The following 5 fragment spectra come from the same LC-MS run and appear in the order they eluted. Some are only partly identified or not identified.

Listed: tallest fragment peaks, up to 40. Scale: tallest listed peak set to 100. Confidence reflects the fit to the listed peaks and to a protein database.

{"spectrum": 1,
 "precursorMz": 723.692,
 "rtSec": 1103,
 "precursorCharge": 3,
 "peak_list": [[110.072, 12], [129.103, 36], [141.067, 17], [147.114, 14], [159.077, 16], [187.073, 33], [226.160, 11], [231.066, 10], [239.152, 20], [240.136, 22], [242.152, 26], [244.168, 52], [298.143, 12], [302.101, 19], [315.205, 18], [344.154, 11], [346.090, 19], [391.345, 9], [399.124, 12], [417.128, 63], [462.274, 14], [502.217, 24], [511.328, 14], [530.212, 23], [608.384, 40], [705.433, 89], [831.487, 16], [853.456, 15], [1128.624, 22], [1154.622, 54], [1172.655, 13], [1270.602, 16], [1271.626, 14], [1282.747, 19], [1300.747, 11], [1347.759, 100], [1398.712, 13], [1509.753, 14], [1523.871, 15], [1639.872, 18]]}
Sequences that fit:
- ADDDIIQKPAETS[Phospho]PPPVAPK [0.85]
- ADDDIIQKPAET[Phospho]SPPPVAPK [0.15]
Too few site-determining ions to place the modification firmly.
Explained peaks, assuming the first:
  147.114 y1
  244.168 y2
  315.205 y3
  511.328 y5
  608.384 y6
  705.433 y7
  1398.712 y13
  1639.872 y15
  187.073 b2
  302.101 b3
  417.128 b4
  530.212 b5
  129.103 y1-18
  1300.747 y13-98
  1509.753 y14-17
  159.077 a2
  502.217 a5
  242.152 internal IQ
  298.143 internal PAE
  346.090 internal DDD
  462.274 internal PPPVA

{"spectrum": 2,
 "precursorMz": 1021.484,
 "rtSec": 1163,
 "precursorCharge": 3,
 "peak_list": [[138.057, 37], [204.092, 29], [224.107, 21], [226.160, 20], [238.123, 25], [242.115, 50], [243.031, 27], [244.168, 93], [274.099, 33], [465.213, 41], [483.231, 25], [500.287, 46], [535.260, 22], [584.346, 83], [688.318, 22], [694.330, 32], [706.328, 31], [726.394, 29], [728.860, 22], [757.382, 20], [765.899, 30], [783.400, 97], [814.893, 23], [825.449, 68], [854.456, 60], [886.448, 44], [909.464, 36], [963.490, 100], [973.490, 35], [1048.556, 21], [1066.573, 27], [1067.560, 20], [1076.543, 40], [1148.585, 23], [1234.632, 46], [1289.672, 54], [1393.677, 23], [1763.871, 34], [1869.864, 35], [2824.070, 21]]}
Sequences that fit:
- TNLTSQSSATSLPGSPGSPGS[Phospho]PGSPGSPGSVPK with an M+2 precursor [0.45]
- TNLTSQSSATSLPGSPGSPGSPGS[Phospho]PGSPGSVPK with an M+2 precursor [0.10]
Too few site-determining ions to place the modification firmly.
Explained peaks, assuming the first:
  244.168 y2
  584.346 y6
  825.449 y9
  1066.573 y12
  694.330 y15(2+)
  814.893 y18(2+)
  1869.864 y21
  226.160 y2-18
  1048.556 y12-18
  1289.672 y15-98
  765.899 y18-98(2+)
  886.448 y21-98(2+)
  224.107 internal PGS-18
  242.115 internal PGS

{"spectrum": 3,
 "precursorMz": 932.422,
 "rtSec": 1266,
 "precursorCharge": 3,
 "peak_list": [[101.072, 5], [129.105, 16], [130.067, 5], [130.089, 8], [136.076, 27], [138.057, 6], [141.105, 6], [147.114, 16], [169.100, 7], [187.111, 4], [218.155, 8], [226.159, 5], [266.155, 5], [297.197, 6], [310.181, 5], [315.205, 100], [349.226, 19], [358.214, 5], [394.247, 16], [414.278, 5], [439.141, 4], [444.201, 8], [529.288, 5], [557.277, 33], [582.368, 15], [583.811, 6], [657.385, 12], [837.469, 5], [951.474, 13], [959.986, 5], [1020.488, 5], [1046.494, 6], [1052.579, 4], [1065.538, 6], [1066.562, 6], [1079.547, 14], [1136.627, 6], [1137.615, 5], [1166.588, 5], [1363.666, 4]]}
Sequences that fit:
- KPPAPPS[Phospho]PVQSQS[Phospho]PSTNWS[Phospho]PAVPAK [0.75]
- KPPAPPS[Phospho]PVQSQSPS[Phospho]TNWS[Phospho]PAVPAK [0.05]
- KPPAPPS[Phospho]PVQS[Phospho]QSPSTNWS[Phospho]PAVPAK [0.05]
Too few site-determining ions to place the modification firmly.
Explained peaks, assuming the first:
  147.114 y1
  218.155 y2
  315.205 y3
  414.278 y4
  582.368 y6
  226.159 b2
  394.247 b4
  951.474 b9
  1079.547 b10
  1166.588 b11
  129.105 y1-18
  130.089 y1-17
  297.197 y3-18
  837.469 y8-98
  1052.579 y10-98
  657.385 b7-98
  1363.666 b13-98
  141.105 internal PA-28
  169.100 internal PA
  266.155 internal PPA
  101.072 immonium Q

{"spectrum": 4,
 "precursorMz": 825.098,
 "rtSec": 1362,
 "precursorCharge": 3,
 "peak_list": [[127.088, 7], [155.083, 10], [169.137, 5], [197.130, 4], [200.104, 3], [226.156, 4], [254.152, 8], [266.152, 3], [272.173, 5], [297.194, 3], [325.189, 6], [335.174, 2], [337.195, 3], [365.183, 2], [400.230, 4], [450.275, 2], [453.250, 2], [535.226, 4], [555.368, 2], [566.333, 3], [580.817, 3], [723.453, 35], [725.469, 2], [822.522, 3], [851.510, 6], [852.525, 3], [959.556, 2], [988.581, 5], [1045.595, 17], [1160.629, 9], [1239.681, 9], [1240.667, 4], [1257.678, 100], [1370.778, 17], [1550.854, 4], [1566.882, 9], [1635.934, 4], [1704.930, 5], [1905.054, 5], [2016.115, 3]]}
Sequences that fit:
- GPVAQLSS[Phospho]SPVLPN[Deamidated]GHQPLLQPR [0.90]
Explained peaks:
  272.173 y2
  400.230 y3
  723.453 y6
  851.510 y7
  988.581 y8
  1045.595 y9
  1160.629 y10
  580.817 y10(2+)
  1257.678 y11
  1370.778 y12
  1566.882 y14
  155.083 b2
  254.152 b3
  325.189 b4
  453.250 b5
  566.333 b6
  1240.667 y11-17
  127.088 a2
  226.156 a3
  297.194 a4
  197.130 internal PV
  200.104 internal AQ
  535.226 internal PN[Deamidated]GHQ

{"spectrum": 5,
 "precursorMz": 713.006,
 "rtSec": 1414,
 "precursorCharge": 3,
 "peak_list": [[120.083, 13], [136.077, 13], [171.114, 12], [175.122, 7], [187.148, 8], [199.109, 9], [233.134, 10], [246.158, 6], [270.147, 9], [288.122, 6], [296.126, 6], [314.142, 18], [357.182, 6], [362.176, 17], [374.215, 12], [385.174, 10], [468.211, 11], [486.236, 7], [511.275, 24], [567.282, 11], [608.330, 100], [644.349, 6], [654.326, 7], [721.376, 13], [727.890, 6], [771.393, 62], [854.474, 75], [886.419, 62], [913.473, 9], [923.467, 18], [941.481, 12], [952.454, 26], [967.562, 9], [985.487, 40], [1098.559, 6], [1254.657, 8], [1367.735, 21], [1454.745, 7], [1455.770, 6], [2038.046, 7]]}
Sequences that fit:
- PTDATVSLS[Phospho]SLVDYPHQAR [0.40]
- PTDATVS[Phospho]LSSLVDYPHQAR [0.30]
- PTDATVSLSS[Phospho]LVDYPHQAR [0.20]
Too few site-determining ions to place the modification firmly.
Explained peaks, assuming the first:
  175.122 y1
  246.158 y2
  374.215 y3
  511.275 y4
  608.330 y5
  771.393 y6
  886.419 y7
  985.487 y8
  1098.559 y9
  199.109 b2
  385.174 b4
  1454.745 y13-98
  296.126 b3-18
  468.211 b5-18
  567.282 b6-18
  171.114 a2
  288.122 internal TDA
  136.077 immonium Y

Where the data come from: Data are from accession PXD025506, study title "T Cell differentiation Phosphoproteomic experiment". In terms of species, the sample is from Mus musculus. Sample conditions: strain: D10.G4.1 T cell line; material: CD4+ T cells; time: 10 min; medium: RPMI 1640 with 10% fetal bovine serum and IL-2; extract: Fe-NTA phosphopeptide enrichment of tryptic digest. Proteolytic enzyme: trypsin. Measured on Q Exactive HF.